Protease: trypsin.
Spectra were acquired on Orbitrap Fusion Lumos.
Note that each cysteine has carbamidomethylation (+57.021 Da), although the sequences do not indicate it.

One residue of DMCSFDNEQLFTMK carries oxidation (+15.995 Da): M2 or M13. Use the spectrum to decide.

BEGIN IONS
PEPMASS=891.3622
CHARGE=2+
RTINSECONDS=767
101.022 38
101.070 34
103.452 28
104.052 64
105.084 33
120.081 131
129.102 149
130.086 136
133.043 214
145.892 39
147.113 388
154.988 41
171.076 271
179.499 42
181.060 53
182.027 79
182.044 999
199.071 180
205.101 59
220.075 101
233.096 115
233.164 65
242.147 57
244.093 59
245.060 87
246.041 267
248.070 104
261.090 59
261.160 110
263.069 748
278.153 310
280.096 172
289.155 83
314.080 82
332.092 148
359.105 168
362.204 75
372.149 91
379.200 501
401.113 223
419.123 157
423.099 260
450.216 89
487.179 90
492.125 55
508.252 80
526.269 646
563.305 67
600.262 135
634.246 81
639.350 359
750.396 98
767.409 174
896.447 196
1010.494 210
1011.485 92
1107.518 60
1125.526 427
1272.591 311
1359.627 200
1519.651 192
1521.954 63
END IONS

The modification is placed on M2, which gives DM(+15.99)CSFDNEQLFTMK. The site that agrees with b2+ at 263.069, y3+ at 379.200 and y4+ at 526.269 is M2 and not M13.

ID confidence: very high, 99%
Annotation:
b2+	263.069
y4+	526.269
y3+	379.200
y9+	1125.526
y1+	147.113
y5+	639.350
y10+	1272.591
y2+	278.153
b3+	423.099
immonium C(cam)	133.043
y8+	1010.494
y11+	1359.627
y7+	896.447
y12+	1519.651
b2-CH4SO+	199.071
y6+	767.409
y1-H2O+	129.102
y1-NH3+	130.086
immonium F	120.081
int(TM)	233.096
int(LF)	261.160
int(CS)	248.070
int(CS-CO)	220.075
int(NEQ)	372.149
int(DNEQ)	487.179
b2-H2O+	245.060
y4-H2O+	508.252
int(LFT)	362.204
int(LF-CO)	233.164
immonium M	104.052
y9-H2O+	1107.518
int(TM-CO)	205.101
int(NE)	244.093
int(QL)	242.147
b4-H2O+	492.125
immonium Q	101.070